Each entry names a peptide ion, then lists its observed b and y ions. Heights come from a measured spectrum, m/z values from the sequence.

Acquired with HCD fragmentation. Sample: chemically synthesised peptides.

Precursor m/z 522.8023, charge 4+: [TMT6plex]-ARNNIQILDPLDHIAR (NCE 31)
BEGIN PEAKS
175.119 : 0.030 <y1>
246.156 : 0.050 <y2>
248.653 : 0.100 <y4++>
306.167 : 0.040 <y5++>
343.201 : 0.010 <b4++>
359.240 : 0.070 <y3>
362.709 : 0.020 <y6++>
399.743 : 0.020 <b5++>
411.235 : 0.510 <y7++>
463.772 : 0.140 <b6++>
468.749 : 0.010 <y8++>
496.299 : 0.130 <y4>
520.314 : 0.150 <b7++>
576.856 : 0.060 <b8++>
611.326 : 0.220 <y5>
634.370 : 1.000 <b9++>
682.896 : 0.050 <b10++>
724.410 : 0.060 <y6>
739.438 : 0.020 <b11++>
796.952 : 0.080 <b12++>
798.478 : 0.010 <b5>
821.463 : 0.040 <y7>
936.490 : 0.010 <y8>
END PEAKS

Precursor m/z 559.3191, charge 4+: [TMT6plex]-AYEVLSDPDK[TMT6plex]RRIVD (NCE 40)
BEGIN PEAKS
134.045 : 0.030 <y1>
233.113 : 0.010 <y2>
301.207 : 0.200 <b1>
339.224 : 0.930 <y6+++>
377.566 : 0.030 <y7+++>
409.917 : 1.000 <y8+++>
464.271 : 0.300 <b2>
502.298 : 0.020 <y4>
508.332 : 0.150 <y6++>
514.965 : 0.020 <y11+++>
593.313 : 0.770 <b3>
614.372 : 0.300 <y8++>
645.356 : 0.010 <y14+++>
692.382 : 0.330 <b4>
715.402 : 0.070 <y10++>
771.944 : 0.050 <y11++>
805.466 : 0.070 <b5>
821.478 : 0.020 <y12++>
885.999 : 0.020 <y13++>
892.498 : 0.020 <b6>
1007.525 : 0.240 <b7>
1219.604 : 0.020 <b9>
END PEAKS

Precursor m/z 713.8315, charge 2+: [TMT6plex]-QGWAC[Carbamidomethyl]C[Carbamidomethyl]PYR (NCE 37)
BEGIN PEAKS
175.119 : 1.000 <y1>
298.136 : 0.040 <y4++>
338.182 : 0.040 <y2>
358.229 : 0.730 <b1>
415.250 : 0.400 <b2>
435.235 : 0.410 <y3>
595.266 : 0.190 <y4>
601.330 : 0.670 <b3>
672.367 : 0.730 <b4>
755.296 : 0.170 <y5>
826.333 : 0.350 <y6>
832.397 : 0.630 <b5>
992.428 : 0.540 <b6>
1012.413 : 0.240 <y7>
1069.434 : 0.920 <y8>
END PEAKS

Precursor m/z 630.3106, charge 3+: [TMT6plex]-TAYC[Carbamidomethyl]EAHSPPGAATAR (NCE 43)
BEGIN PEAKS
175.119 : 0.270 <y1>
246.156 : 0.050 <y2>
322.180 : 0.240 <y7++>
331.218 : 0.180 <b1>
370.706 : 0.180 <y8++>
402.255 : 0.440 <b2>
418.241 : 0.080 <y4>
489.278 : 0.110 <y5>
531.747 : 0.050 <b7++>
546.299 : 0.270 <y6>
565.318 : 0.560 <b3>
575.263 : 0.050 <b8++>
643.352 : 0.730 <y7>
725.349 : 0.440 <b4>
740.405 : 1.000 <y8>
827.437 : 0.510 <y9>
854.392 : 0.990 <b5>
925.429 : 0.730 <b6>
964.496 : 0.080 <y10>
1062.488 : 0.040 <b7>
END PEAKS

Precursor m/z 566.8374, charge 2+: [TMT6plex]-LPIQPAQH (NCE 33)
BEGIN PEAKS
156.077 : 1.000 <y1>
284.135 : 0.120 <y2>
343.254 : 0.520 <b1>
355.172 : 0.040 <y3>
440.307 : 0.050 <b2>
452.225 : 0.430 <y4>
553.391 : 0.310 <b3>
681.450 : 0.920 <b4>
778.502 : 0.030 <b5>
790.421 : 0.120 <y7>
849.540 : 0.300 <b6>
977.598 : 0.360 <b7>
END PEAKS

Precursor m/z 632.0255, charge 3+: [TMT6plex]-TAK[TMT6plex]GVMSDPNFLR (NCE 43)
BEGIN PEAKS
175.119 : 0.310 <y1>
288.203 : 0.030 <y2>
331.218 : 0.090 <b1>
380.260 : 0.030 <b3++>
402.255 : 0.060 <b2>
408.771 : 0.090 <b4++>
435.271 : 0.030 <y3>
458.305 : 0.140 <b5++>
523.825 : 0.080 <b6++>
549.314 : 0.010 <y4>
567.341 : 0.050 <b7++>
624.855 : 0.500 <b8++>
646.367 : 1.000 <y5>
673.381 : 0.010 <b9++>
730.403 : 0.060 <b10++>
848.426 : 0.010 <y7>
979.467 : 0.010 <y8>
1135.556 : 0.010 <y10>
END PEAKS

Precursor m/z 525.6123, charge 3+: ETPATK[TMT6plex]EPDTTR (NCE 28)
BEGIN PEAKS
175.119 : 0.033 <y1>
231.098 : 0.100 <b2>
295.151 : 0.150 <y5++>
377.214 : 0.050 <y3>
492.241 : 0.033 <y4>
493.771 : 0.033 <b7++>
538.301 : 0.167 <y7++>
588.825 : 0.267 <y8++>
589.294 : 0.583 <y5>
624.343 : 0.150 <y9++>
672.870 : 1.000 <y10++>
718.337 : 0.117 <y6>
END PEAKS